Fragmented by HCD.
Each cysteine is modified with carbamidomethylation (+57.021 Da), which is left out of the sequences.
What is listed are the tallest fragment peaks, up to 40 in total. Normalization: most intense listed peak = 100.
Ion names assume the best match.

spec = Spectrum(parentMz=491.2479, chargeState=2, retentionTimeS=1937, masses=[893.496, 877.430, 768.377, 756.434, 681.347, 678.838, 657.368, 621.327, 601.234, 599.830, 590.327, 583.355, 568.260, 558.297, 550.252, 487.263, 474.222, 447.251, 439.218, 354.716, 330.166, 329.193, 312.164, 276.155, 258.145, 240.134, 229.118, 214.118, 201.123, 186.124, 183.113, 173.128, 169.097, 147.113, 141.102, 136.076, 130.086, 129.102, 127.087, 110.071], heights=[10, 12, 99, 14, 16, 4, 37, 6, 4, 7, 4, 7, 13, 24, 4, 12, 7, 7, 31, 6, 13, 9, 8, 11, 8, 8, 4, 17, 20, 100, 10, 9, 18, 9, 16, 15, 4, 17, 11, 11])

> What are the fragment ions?
y(1) (147.113) | y(2) (276.155) | y(3) (439.218) | y(4) (568.260) | y(5) (681.347) | y(6) (768.377) | b(2) (214.118) | y(1)-18 (129.102) | y(1)-17 (130.086) | y(2)-18 (258.145) | y(4)-18 (550.252) | a(2) (186.124) | internal SL-28 (173.128) | internal SL-18 (183.113) | internal SL (201.123) | internal SLE (330.166) | imm(Y) (136.076)

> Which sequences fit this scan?
NVSLEYEK
Confidence: confident, 99%
Could also be: none

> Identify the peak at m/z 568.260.
The ion y(4) gives the peak at m/z 568.260; it corresponds to the last 4 residues (EYEK), charge 1+.

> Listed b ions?
b2.

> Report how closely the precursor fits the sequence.
Compared with the calculated m/z (491.2480), the error amounts to -0.2 ppm.

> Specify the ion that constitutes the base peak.
It is a(2) at m/z 186.124: the first 2 residues (NV), charge 1+, minus CO.